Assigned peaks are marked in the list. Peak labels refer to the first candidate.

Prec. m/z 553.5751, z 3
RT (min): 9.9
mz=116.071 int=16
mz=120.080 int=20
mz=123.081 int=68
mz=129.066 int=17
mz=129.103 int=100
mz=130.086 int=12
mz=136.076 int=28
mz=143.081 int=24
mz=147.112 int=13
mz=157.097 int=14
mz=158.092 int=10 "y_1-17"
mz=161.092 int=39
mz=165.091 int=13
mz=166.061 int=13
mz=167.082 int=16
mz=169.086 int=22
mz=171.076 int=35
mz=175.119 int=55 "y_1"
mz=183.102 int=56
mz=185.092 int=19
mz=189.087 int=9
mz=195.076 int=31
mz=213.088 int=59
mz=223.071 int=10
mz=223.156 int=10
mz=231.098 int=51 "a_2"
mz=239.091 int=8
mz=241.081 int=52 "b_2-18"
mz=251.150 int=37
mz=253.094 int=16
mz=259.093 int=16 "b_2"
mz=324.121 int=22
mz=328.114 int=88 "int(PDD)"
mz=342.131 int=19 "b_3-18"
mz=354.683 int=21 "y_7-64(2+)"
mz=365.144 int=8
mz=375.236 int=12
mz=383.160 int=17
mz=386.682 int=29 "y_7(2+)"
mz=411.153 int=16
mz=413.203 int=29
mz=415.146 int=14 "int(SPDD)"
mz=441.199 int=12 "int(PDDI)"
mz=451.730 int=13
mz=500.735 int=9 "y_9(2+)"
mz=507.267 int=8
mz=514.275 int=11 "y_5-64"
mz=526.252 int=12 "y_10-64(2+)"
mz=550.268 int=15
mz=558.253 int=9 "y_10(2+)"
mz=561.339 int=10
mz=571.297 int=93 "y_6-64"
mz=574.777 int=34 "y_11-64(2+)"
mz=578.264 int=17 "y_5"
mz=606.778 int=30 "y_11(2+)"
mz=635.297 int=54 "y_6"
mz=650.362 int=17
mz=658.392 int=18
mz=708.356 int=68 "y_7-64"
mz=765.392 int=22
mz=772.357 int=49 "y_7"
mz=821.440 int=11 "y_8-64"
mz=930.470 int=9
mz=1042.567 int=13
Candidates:
  EETSPDDIHGM[Oxidation]NAAR	99%
Precursor error: +2.0 ppm
Protein: Pyruvate, phosphate dikinase (ppdK, A0A0K2GF53)
Location: 433-447
Measured neutral mass: 1657.703 Da

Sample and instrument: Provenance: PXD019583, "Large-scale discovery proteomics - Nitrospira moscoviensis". Sample from Nitrospira moscoviensis. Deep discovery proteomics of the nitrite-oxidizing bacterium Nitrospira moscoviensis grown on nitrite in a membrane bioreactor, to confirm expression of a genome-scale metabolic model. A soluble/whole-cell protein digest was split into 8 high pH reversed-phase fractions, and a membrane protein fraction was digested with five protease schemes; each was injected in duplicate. Sample conditions: strain: M-1; genome: NZ_CP011801.1; material: cells; medium: NOB mineral salts medium with nitrite; setting: membrane bioreactor, steady state; extract: membrane protein fraction (DDM solubilised). The protease here was trypsin. The mass spectrometer used for acquisition was Q Exactive.